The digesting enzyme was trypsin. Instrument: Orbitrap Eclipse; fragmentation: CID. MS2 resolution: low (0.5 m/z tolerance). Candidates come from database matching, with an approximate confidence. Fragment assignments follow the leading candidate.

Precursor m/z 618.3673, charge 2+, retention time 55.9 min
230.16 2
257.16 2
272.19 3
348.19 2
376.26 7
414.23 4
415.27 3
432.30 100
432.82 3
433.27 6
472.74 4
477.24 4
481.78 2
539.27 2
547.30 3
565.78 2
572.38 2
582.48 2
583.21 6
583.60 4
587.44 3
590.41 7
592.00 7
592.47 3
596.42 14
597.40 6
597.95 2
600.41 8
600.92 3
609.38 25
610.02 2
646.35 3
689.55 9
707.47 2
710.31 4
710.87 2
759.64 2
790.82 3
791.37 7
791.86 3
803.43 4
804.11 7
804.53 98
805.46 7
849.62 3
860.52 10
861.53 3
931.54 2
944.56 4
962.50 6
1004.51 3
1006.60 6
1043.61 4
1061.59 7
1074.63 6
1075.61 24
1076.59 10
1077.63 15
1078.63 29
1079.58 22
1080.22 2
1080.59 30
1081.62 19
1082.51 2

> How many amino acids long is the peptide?
Residues: 9.

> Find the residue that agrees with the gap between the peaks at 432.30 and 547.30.
The gap amounts to 115.00; the matching residue is aspartate (D) at residue mass 115.03.

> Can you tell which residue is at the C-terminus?
Arginine, symbol R.

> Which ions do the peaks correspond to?
y4 at 432.30; y5 at 547.30; y6 at 646.35; y8 at 860.52; b1 at 376.26; b2 at 477.24; b3 at 590.41; b4 at 689.55; b5 at 804.53; b6 at 861.53; b7 at 962.50; b8 at 1061.59; y4-H2O at 414.23; b3-H2O at 572.38; b7-H2O at 944.56; b8-H2O at 1043.61; a1 at 348.19; prec-H2O^2 at 609.38; b5 M+1 at 805.46

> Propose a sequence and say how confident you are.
{"[+304.2071]-ATLVDGTVR": "99%"}